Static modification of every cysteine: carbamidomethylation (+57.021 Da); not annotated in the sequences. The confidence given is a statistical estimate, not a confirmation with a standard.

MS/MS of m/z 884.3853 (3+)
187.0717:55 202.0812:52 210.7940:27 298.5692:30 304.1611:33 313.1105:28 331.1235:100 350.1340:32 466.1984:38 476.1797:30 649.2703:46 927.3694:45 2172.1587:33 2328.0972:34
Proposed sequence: SGGEYSDQPLQPPRPDYDESEER
Probability: 60%
Alternatives: none
Precursor neutral mass: 2650.134 Da
Peak identities: internal-GE (187.0717) | b3 (202.0812) | y2 (304.1611) | b4-18 (313.1105) | b4 (331.1235) | internal-GEY (350.1340) | b5-18 (476.1797) | y5 (649.2703) | y7 (927.3694)

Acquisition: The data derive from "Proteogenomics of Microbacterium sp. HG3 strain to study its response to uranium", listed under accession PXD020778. The biological material was derived from Microbacterium sp. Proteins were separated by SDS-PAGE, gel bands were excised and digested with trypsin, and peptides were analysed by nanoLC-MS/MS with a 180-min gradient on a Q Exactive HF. The sample: strain: HG3. Digest: trypsin. Instrument used: Q Exactive HF.